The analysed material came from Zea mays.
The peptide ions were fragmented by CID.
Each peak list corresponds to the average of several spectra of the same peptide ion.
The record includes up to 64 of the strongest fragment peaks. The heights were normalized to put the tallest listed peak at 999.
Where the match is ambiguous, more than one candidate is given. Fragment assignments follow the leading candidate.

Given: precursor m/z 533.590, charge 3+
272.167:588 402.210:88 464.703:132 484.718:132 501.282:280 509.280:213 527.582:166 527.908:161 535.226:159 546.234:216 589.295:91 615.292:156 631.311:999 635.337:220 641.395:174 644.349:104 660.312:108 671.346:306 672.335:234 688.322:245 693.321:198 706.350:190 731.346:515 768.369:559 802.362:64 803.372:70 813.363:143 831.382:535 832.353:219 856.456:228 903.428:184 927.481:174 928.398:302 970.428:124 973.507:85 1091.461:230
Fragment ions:
272.167,y2
464.703,y7^2+
484.718,b8^2+
527.582,prec-H2O^3+
527.908,prec-NH3^3+
546.234,y8^2+
631.311,y5
671.346,b6
731.346,y12^2+
768.369,y6
803.372,a7
813.363,b7-H2O
831.382,b7
928.398,y7
1091.461,y8
Match: HSGLLYC[+57.0215]HMVEPR (high, 99%)
Formula: C69H107N21O19S2
Calculated monoisotopic mass: 1597.7494 Da
Matched intensity: 59%
Backbone bonds with an ion: 6 of 12
Residues whose order the peaks leave open: S2-L5, M9-E11, P12-R13